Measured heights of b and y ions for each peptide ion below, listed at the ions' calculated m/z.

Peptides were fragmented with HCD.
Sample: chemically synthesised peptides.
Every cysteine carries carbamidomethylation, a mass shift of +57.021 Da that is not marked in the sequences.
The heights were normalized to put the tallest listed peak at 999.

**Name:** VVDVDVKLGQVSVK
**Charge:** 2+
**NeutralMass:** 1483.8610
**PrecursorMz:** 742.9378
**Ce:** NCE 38
|Peak m/z|intensity|label|
|---:|---:|---:|
|147.1128|440|y1|
|199.1441|539|b2|
|246.1812|180|y2|
|314.1711|999|b3|
|333.2133|300|y3|
|413.2395|100|b4|
|429.7740|90|y8²⁺|
|432.2816|160|y4|
|479.3082|70|y9²⁺|
|528.2664|290|b5|
|536.8217|30|y10²⁺|
|560.3402|70|y5|
|586.3559|30|y11²⁺|
|617.3617|500|y6|
|627.3348|80|b6|
|643.8694|80|y12²⁺|
|693.4036|60|y13²⁺|
|730.4457|559|y7|
|858.5407|460|y8|
|868.5139|30|b8|
|957.6091|260|y9|
|1072.6361|300|y10|
|1171.7045|30|y11|
|1286.7314|220|y12|

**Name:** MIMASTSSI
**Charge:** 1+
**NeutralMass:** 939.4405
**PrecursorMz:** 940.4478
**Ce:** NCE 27
|Peak m/z|intensity|label|
|---:|---:|---:|
|219.1339|110|y2|
|245.1318|999|b2|
|306.1660|160|y3|
|376.1723|959|b3|
|407.2137|100|y4|
|447.2094|829|b4|
|494.2457|190|y5|
|534.2415|390|b5|
|565.2828|120|y6|
|635.2891|120|b6|
|696.3232|230|y7|
|722.3212|80|b7|

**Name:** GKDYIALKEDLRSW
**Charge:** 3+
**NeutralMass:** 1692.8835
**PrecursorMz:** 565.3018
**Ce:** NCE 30
|Peak m/z|intensity|label|
|---:|---:|---:|
|186.1237|342|b2|
|205.0972|856|y1|
|292.1292|314|y2|
|301.1506|171|b3|
|448.2303|57|y3|
|464.2140|114|b4|
|467.2431|228|y7²⁺|
|509.7820|57|b9²⁺|
|523.7851|86|y8²⁺|
|559.3036|314|y9²⁺|
|561.3143|371|y4|
|567.2955|57|b10²⁺|
|577.2980|86|b5|
|615.8457|200|y10²⁺|
|648.3351|143|b6|
|676.3413|200|y5|
|697.3774|228|y11²⁺|
|754.8908|999|y12²⁺|
|761.4192|114|b7|
|805.3839|485|y6|
|933.4789|171|y7|
|1046.5629|57|y8|
|1117.6000|86|y9|

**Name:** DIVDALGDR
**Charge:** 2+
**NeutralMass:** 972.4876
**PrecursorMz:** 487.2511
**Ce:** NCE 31
|Peak m/z|intensity|label|
|---:|---:|---:|
|175.1190|180|y1|
|229.1183|569|b2|
|290.1459|10|y2|
|328.1867|40|b3|
|347.1674|220|y3|
|443.2137|50|b4|
|460.2514|190|y4|
|514.2507|30|b5|
|531.2885|589|y5|
|646.3155|909|y6|
|745.3839|999|y7|

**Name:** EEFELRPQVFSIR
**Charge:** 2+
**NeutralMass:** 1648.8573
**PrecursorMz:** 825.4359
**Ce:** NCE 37
|Peak m/z|intensity|label|
|---:|---:|---:|
|175.1190|470|y1|
|259.0925|270|b2|
|288.2030|50|y2|
|375.2350|60|y3|
|406.1609|90|b3|
|423.7452|60|y7²⁺|
|501.7958|40|y8²⁺|
|522.3035|80|y4|
|535.2035|70|b4|
|558.3378|450|y9²⁺|
|564.7878|30|b9²⁺|
|621.3719|50|y5|
|622.8591|20|y10²⁺|
|696.3933|330|y11²⁺|
|749.4304|50|y6|
|760.9146|200|y12²⁺|
|804.3887|160|b6|
|846.4832|999|y7|
|1029.5000|60|b8|
|1128.5684|80|b9|
|1275.6368|50|b10|
|1362.6688|80|b11|
|1475.7529|40|b12|